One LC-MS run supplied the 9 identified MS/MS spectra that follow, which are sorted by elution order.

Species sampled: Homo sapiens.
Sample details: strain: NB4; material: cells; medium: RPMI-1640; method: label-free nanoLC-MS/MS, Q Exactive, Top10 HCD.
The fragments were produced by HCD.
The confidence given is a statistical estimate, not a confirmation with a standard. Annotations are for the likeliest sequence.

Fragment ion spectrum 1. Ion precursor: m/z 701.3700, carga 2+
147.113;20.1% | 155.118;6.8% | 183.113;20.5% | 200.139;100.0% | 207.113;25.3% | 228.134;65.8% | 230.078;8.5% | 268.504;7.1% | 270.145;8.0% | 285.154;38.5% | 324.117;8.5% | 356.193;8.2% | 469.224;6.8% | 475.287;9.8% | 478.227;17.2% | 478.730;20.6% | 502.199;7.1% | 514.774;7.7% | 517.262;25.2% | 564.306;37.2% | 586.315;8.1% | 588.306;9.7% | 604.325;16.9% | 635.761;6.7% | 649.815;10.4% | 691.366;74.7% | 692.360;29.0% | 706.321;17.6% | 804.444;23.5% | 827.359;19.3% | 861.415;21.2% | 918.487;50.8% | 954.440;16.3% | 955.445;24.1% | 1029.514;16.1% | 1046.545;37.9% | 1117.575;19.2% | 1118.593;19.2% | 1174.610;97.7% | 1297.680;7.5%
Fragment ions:
- y1, 147.113
- a2, 200.139
- b2, 228.134
- b3, 285.154
- b4, 356.193
- y5, 475.287
- y10-H2O 2+, 514.774
- y6-H2O, 586.315
- y6, 604.325
- y7, 691.366
- precursor-H2O 2+, 692.360
- y8, 804.444
- y9, 918.487
- y10-NH3, 1029.514
- y10, 1046.545
- y11, 1117.575
- y12, 1174.610
Sequence: NLGAQNLSESAAVK
Confidence in the match: 99%

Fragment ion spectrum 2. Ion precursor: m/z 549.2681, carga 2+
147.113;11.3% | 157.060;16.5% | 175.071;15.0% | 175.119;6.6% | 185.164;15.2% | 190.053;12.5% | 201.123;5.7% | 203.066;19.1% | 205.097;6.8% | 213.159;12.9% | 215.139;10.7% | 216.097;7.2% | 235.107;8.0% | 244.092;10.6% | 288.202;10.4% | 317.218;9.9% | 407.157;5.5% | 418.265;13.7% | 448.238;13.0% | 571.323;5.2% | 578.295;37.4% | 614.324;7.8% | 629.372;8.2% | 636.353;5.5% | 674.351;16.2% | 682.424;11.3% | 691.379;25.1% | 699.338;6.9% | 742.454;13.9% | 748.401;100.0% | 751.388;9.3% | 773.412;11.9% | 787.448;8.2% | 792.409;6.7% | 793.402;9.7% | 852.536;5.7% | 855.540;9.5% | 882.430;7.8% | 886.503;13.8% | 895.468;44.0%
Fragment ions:
- y1, 147.113
- a2, 175.071
- b2, 203.066
- int FG, 205.097
- y3, 317.218
- b4, 407.157
- y4, 418.265
- y8 2+, 448.238
- y5, 578.295
- y6-NH3, 674.351
- y6, 691.379
- y7, 748.401
- y8, 895.468
Sequence: SDFGLC[+57.0215]TGLK
Confidence in the match: 99%

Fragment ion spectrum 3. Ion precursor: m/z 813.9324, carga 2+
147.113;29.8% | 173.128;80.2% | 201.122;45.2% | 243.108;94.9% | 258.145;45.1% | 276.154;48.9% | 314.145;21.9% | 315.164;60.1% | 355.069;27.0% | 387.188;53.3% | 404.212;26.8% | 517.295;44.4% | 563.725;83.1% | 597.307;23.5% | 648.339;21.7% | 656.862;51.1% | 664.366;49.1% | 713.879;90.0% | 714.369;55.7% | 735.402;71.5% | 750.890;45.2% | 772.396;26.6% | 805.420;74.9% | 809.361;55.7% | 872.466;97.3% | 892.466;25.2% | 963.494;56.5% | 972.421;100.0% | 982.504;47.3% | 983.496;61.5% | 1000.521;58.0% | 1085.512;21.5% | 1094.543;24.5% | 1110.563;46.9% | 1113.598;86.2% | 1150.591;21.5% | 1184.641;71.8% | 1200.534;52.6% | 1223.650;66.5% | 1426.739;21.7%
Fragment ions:
- y1, 147.113
- a2, 173.128
- b2, 201.122
- int NQ, 243.108
- y2-H2O, 258.145
- y2, 276.154
- int NQA, 314.145
- b3, 315.164
- y3-NH3, 387.188
- y3, 404.212
- y4, 517.295
- y11-NH3 2+, 648.339
- y11 2+, 656.862
- y5, 664.366
- y12 2+, 713.879
- y6, 735.402
- precursor-NH3 2+, 805.420
- y7, 872.466
- b8, 892.466
- b9, 963.494
- y8-H2O, 982.504
- y8-NH3, 983.496
- y8, 1000.521
- b10, 1110.563
- y9, 1113.598
- y10, 1184.641
- b11, 1223.650
- y12, 1426.739
Sequence: SINQALQHAFIQEK
Confidence in the match: 99%

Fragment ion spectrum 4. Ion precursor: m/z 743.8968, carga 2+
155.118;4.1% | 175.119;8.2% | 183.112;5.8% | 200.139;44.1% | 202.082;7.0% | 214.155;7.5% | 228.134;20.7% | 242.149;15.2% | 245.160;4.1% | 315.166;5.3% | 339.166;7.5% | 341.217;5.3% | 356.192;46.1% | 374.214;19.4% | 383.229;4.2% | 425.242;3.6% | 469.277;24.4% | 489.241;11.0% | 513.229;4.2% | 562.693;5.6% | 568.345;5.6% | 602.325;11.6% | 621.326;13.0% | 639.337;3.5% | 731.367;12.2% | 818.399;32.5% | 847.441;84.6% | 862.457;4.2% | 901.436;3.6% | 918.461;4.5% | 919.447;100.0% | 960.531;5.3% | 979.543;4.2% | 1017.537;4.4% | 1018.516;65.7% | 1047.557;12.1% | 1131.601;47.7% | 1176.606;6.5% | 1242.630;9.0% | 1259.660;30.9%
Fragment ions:
- y1, 175.119
- a2, 200.139
- int IQ-CO, 214.155
- b2, 228.134
- int IQ, 242.149
- b3-NH3, 339.166
- int QLV, 341.217
- b3, 356.192
- y3, 374.214
- b4, 469.277
- y4, 489.241
- b5, 568.345
- y5, 602.325
- y11-H2O 2+, 621.326
- y6, 731.367
- y7, 818.399
- y8-H2O, 901.436
- y8, 919.447
- y9, 1018.516
- y10, 1131.601
- y11-NH3, 1242.630
- y11, 1259.660
Sequence: NIQLVTSQ[+0.9840]IDAQR
Confidence in the match: 99%

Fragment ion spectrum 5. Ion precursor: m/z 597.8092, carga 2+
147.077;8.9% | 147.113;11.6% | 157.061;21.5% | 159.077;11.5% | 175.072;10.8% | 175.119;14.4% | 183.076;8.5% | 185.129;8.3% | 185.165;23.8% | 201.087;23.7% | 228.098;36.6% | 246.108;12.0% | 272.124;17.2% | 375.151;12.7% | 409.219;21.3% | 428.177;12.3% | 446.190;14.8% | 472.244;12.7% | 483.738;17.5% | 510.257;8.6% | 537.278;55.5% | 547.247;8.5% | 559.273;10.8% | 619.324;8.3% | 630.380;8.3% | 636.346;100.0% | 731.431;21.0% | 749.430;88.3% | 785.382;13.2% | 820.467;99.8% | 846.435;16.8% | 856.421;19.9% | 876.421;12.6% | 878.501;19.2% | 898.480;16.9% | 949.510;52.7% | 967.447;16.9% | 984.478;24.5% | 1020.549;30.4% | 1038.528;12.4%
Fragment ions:
- a2, 147.077
- b2-H2O, 157.061
- int SA, 159.077
- b2, 175.072
- y1, 175.119
- int AE-H2O, 183.076
- int AL, 185.129
- int AE, 201.087
- b3-H2O, 228.098
- b3, 246.108
- int AEA, 272.124
- b4, 375.151
- y3, 409.219
- b5-H2O, 428.177
- b5, 446.190
- y4, 537.278
- b6, 559.273
- y5-NH3, 619.324
- y5, 636.346
- y6, 749.430
- y7, 820.467
- y8, 949.510
- y9, 1020.549
Sequence: SSAEALVQSFR
Confidence in the match: 99%

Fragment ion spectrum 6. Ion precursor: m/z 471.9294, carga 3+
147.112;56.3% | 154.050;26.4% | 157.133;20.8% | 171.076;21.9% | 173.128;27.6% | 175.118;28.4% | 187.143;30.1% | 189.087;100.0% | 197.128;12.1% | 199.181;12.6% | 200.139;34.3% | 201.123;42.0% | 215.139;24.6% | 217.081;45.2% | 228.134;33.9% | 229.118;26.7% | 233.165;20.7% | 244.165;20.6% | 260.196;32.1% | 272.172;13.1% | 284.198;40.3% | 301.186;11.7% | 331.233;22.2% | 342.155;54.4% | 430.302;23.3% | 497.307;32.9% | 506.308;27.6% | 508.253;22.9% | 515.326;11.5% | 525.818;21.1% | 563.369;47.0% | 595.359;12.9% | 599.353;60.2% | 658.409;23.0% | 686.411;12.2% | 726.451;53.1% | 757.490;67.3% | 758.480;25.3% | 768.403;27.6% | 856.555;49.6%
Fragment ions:
- y1, 147.112
- a2, 189.087
- int DI-CO, 201.123
- b2, 217.081
- int DI, 229.118
- y2, 260.196
- int IVA, 284.198
- y3, 331.233
- int FGH, 342.155
- y4, 430.302
- y9 2+, 497.307
- y10 2+, 525.818
- y11 2+, 599.353
- y6, 658.409
- y8, 856.555
Sequence: SQ[+0.9840]FGHVVDIVALK
Confidence in the match: 99%

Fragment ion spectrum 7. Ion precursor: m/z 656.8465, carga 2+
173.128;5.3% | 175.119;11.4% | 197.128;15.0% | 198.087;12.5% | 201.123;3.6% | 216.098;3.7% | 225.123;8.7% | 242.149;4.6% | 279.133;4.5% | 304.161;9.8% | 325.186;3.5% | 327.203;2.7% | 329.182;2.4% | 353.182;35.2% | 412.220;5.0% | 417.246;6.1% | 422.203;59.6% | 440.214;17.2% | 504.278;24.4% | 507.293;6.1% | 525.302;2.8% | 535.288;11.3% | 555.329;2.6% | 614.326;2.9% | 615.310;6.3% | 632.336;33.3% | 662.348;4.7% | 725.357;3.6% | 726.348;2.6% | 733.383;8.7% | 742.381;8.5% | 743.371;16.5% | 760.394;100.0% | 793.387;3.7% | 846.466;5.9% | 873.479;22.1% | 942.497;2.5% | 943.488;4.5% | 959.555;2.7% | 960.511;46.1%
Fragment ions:
- int SI-CO, 173.128
- y1, 175.119
- a2, 197.128
- int QS-H2O, 198.087
- int SI, 201.123
- int QS, 216.098
- b2, 225.123
- int IQ, 242.149
- y2, 304.161
- a3, 325.186
- int IQS, 329.182
- b3, 353.182
- a4, 412.220
- y3, 417.246
- b4-H2O, 422.203
- b4, 440.214
- y4, 504.278
- b5-H2O, 535.288
- y5-H2O, 614.326
- y5-NH3, 615.310
- y5, 632.336
- y6-H2O, 742.381
- y6-NH3, 743.371
- y6, 760.394
- y7, 873.479
- y8-H2O, 942.497
- y8-NH3, 943.488
- y8, 960.511
Sequence: [-17.0265]-QIQSIQQSIER
Confidence in the match: 99%

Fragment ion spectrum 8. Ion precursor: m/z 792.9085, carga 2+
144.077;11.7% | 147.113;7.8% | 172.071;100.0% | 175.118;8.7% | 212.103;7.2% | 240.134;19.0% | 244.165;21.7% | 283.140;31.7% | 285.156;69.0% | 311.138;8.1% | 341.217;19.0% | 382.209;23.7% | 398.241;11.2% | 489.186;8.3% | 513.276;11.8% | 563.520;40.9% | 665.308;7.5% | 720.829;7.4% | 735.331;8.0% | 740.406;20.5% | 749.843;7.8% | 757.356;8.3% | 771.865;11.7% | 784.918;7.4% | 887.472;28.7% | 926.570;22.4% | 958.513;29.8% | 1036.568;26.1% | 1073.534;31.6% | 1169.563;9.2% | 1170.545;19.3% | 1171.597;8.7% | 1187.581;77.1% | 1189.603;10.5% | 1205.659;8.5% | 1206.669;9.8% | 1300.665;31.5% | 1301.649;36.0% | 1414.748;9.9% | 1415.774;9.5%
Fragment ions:
- a1, 144.077
- y1, 147.113
- b1, 172.071
- b2, 285.156
- int IIN, 341.217
- b3, 398.241
- y5, 513.276
- y7, 740.406
- y8, 887.472
- y9, 958.513
- y10, 1073.534
- y11-H2O, 1169.563
- y11-NH3, 1170.545
- y11, 1187.581
- y12, 1300.665
- b12, 1301.649
Sequence: [+43.0058]-QIINDAFNLASAHK
Confidence in the match: 99%

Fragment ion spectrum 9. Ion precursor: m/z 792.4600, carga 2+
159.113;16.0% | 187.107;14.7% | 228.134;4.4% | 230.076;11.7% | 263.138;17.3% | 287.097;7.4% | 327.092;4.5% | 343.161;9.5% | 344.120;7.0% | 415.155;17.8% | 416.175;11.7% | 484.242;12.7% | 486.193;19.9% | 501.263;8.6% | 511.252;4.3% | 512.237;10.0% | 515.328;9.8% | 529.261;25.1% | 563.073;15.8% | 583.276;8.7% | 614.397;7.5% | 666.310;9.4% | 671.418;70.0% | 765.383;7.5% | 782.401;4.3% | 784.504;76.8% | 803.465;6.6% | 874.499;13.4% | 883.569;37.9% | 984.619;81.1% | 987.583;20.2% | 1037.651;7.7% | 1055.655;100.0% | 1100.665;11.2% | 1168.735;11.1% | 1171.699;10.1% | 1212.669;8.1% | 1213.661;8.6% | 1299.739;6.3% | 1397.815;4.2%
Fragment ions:
- a2, 159.113
- b2, 187.107
- int NL, 228.134
- int DN, 230.076
- int DNL, 343.161
- b4, 416.175
- a5, 501.263
- b5-H2O, 511.252
- b5-NH3, 512.237
- y4, 515.328
- b5, 529.261
- b6-NH3, 583.276
- y5, 614.397
- y6, 671.418
- b8-H2O, 782.401
- y7, 784.504
- y8, 883.569
- y9, 984.619
- y10-H2O, 1037.651
- y10, 1055.655
- y11, 1168.735
- y13, 1397.815
Sequence: SVDNLATVIGVNLIR
Confidence in the match: 99%